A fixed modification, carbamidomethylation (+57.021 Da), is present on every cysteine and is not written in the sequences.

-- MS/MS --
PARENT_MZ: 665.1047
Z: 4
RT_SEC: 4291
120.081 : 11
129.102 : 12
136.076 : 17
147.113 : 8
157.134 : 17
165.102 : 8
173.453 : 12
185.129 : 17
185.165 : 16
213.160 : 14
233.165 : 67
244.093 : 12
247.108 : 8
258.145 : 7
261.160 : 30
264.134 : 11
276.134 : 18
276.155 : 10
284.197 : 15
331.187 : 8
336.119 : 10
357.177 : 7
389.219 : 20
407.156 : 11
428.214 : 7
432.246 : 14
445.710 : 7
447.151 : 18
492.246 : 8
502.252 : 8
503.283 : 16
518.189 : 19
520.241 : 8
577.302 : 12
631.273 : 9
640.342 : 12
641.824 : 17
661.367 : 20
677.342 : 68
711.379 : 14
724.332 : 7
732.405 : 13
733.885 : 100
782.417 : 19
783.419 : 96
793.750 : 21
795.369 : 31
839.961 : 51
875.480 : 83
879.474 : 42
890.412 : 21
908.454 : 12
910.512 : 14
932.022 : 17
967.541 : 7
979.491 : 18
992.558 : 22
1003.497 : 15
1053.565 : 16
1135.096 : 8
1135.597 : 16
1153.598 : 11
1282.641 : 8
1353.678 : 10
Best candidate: IFQYGDAIAIVLAENEKAAHAGVEK
Chance of being right: 99%
Other possibilities: none
Mods: none; Mass error: +1.4 ppm; Share of listed intensity explained: 78%; Backbone bonds with an ion: 20 of 24; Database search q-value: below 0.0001
Matched peaks: y1 at 147.11, y2 at 276.16, y4 at 432.25, y5 at 503.28, y6 at 640.34, y7 at 711.38, y8 at 782.42, y9 at 910.51, y11 at 1153.60, y11^2+ at 577.30, y12 at 1282.64, y12^2+ at 641.82, y12^3+ at 428.21, y13 at 1353.68, y13^2+ at 677.34, y14^2+ at 733.89, y15^2+ at 783.42, y16^2+ at 839.96, y17^2+ at 875.48, y18^2+ at 932.02, y19^2+ at 967.54, y21^2+ at 1053.57, y22^2+ at 1135.10, b2 at 261.16, b3 at 389.22, b6 at 724.33, b7 at 795.37, b8 at 908.45, b9 at 979.49, y1-H2O at 129.10, y2-H2O at 258.15, y11-H2O at 1135.60, a2 at 233.17, internal-AI-CO at 157.13, internal-AI at 185.13, internal-IV-CO at 185.17, internal-IV at 213.16, internal-EN at 244.09, internal-FQ at 276.13, internal-AIV at 284.20, internal-YGD at 336.12, internal-GDAI at 357.18, internal-YGDA at 407.16, F immonium at 120.08, Y immonium at 136.08

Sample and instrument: Species listed for the study: Sulfurospirillum multivorans and Sulfurospirillum cavolei NBRC 109482. Proteomics of Sulfurospirillum multivorans and Sulfurospirillum cavolei to study fermentative hydrogen production. Cells were grown on pyruvate alone (fermentation) or pyruvate with fumarate as electron acceptor (respiration), and their proteomes were compared to identify the hydrogenase and enzymes involved in fermentation. Sample conditions: material: cells; extract: crude extract, short SDS gel cleanup. The digestion used trypsin. For these measurements the instrument was Orbitrap Fusion and fragmentation was done by HCD.